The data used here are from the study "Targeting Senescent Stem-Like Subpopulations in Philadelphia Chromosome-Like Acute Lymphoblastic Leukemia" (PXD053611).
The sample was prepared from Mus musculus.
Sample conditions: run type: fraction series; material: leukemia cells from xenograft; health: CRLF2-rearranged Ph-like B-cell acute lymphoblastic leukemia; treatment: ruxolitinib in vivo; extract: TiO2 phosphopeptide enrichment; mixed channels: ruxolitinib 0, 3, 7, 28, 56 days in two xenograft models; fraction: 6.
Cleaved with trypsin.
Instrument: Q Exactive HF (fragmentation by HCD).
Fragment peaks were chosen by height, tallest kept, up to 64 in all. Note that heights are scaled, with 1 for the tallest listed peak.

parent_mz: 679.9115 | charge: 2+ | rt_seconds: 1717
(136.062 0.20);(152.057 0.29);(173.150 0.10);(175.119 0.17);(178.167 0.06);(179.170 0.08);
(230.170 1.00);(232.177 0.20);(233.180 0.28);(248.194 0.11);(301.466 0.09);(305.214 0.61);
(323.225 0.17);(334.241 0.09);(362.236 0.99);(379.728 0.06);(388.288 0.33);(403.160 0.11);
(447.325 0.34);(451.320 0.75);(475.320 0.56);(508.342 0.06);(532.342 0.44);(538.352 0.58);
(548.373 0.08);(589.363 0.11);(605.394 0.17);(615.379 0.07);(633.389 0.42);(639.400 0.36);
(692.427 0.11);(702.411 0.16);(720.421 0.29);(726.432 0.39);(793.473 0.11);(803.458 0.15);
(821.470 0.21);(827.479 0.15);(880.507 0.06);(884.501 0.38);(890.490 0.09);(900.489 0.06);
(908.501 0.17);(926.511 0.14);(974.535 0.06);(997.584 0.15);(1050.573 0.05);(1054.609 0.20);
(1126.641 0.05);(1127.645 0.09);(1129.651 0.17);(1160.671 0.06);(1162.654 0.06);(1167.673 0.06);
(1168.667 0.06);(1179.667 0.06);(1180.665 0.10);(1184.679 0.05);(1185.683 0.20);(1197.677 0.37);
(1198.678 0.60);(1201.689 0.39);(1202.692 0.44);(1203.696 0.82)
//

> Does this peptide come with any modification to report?
Yes, this peptide has a TMTpro tag on the N-terminus and a TMTpro tag on K8.

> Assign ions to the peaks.
305.214 → cleaved tag
334.241 → a1
362.236 → b1
447.325 → a2
451.320 → y1
475.320 → b2
532.342 → b3
538.352 → y2
605.394 → a4
615.379 → b4-H2O
633.389 → b4
639.400 → y3
692.427 → a5
702.411 → b5-H2O
720.421 → b5
726.432 → y4
793.473 → a6
803.458 → b6-H2O
821.470 → b6
827.479 → y5
880.507 → a7
884.501 → y6
890.490 → b7-H2O
908.501 → b7
997.584 → y7

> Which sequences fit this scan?
(tmtpro)-GLGTSTSK(tmtpro), probability 99%

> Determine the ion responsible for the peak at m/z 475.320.
m/z 475.320: b2, the first 2 residues (GL), charge 1+.